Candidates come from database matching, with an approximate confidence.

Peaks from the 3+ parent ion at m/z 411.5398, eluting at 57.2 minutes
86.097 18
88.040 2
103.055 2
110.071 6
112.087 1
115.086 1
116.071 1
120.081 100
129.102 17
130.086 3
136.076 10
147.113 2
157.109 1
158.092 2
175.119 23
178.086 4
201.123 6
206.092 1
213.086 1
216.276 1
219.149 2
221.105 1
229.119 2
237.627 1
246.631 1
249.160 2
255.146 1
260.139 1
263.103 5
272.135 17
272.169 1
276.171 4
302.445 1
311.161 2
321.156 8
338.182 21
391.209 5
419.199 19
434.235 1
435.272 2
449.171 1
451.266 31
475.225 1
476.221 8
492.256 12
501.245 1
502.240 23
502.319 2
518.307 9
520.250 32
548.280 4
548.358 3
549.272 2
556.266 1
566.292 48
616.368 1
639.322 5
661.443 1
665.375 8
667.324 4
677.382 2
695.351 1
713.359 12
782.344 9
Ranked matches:
1. RDFTFDLYR (prob. 99%)
Molecular formula: C57H81N15O16 | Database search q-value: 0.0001 | Protein match: Plasma serine protease inhibitor (SERPINA5, P05154) | Residues: 46-54 | Neutral mass: 1231.598 Da
Labelled peaks:
m/z 175.119: y(1)
m/z 338.182: y(2)
m/z 451.266: y(3)
m/z 566.292: y(4)
m/z 713.359: y(5)
m/z 272.135: b(2)
m/z 419.199: b(3)
m/z 520.250: b(4)
m/z 667.324: b(5)
m/z 782.344: b(6)
m/z 157.109: y(1)-H2O
m/z 158.092: y(1)-NH3
m/z 321.156: y(2)-NH3
m/z 434.235: y(3)-NH3
m/z 548.280: y(4)-H2O
m/z 695.351: y(5)-H2O
m/z 502.240: b(4)-H2O
m/z 391.209: a(3)
m/z 492.256: a(4)
m/z 639.322: a(5)
m/z 201.123: int DL-CO
m/z 229.119: int DL
m/z 263.103: int DF
m/z 86.097: immonium L/I
m/z 88.040: immonium D
m/z 112.087: immonium R-NH3
m/z 120.081: immonium F
m/z 136.076: immonium Y

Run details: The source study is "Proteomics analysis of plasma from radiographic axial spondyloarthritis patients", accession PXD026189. The sample analysed here came from Homo sapiens. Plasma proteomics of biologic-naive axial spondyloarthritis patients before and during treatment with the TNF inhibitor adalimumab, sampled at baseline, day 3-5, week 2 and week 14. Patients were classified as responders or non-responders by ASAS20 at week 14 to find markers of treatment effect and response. The sample: material: depleted plasma; treatment: adalimumab; clinical group: axial spondyloarthritis, non-responder. Peptides were produced with trypsin as the protease. Instrument for these spectra: Q Exactive HF.